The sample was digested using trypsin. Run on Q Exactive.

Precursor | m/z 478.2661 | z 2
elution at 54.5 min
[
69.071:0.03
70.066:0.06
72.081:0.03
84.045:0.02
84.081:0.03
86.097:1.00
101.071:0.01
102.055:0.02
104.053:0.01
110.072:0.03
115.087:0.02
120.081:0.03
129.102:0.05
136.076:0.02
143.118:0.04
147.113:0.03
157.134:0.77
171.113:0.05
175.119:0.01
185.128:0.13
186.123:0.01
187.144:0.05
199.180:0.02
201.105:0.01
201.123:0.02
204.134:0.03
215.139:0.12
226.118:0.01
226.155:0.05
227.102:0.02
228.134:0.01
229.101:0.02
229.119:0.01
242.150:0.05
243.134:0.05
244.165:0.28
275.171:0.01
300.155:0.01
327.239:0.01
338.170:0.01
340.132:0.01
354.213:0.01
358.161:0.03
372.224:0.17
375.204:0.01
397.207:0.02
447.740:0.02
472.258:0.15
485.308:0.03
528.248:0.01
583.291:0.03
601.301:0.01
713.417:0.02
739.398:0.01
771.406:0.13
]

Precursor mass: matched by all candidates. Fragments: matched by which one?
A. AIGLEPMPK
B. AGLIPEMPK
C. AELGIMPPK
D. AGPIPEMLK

A

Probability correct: 99%
Identified fragments: imm(L/I) at 86.097; a2 at 157.134; y2 at 244.165; y4 at 472.258; y7 at 771.406; b2 at 185.128; int(LE-CO) at 215.139; imm(P) at 70.066; int(LE) at 243.134; b3 at 242.150; y1-H2O at 129.102; y2-H2O at 226.155; int(IG) at 171.113; int(IG-CO) at 143.118; imm(K-NH3) at 84.081; y1 at 147.113; y5-H2O at 583.291; int(GLEP) at 397.207; imm(E) at 102.055; int(PM) at 229.101; imm(E-H2O) at 84.045; int(EP) at 227.102; int(GLE) at 300.155; y3 at 375.204; y5 at 601.301; int(PM-CO) at 201.105; imm(M) at 104.053